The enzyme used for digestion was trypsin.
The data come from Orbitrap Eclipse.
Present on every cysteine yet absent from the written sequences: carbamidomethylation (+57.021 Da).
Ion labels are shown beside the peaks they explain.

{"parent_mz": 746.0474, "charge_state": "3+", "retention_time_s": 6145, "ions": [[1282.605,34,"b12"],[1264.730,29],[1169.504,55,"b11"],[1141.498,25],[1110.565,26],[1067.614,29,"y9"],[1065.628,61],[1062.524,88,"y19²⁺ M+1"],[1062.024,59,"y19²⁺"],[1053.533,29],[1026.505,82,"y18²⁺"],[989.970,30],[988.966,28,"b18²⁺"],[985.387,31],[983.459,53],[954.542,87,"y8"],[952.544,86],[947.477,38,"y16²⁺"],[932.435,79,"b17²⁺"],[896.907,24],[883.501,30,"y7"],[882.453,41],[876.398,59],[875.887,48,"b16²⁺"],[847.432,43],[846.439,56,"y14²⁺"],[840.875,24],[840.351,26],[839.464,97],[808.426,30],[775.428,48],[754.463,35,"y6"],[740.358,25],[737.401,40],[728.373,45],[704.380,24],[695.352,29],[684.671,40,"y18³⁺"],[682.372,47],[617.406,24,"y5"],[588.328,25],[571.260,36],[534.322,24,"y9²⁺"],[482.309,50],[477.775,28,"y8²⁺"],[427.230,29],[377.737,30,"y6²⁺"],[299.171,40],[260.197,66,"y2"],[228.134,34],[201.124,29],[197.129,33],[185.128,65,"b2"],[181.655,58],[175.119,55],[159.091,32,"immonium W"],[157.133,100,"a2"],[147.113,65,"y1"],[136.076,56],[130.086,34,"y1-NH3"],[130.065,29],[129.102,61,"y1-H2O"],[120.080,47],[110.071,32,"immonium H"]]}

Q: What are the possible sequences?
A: IASAMAHDEGWLAEHMLILK
Conf.: near certain, 99%
Runners-up: none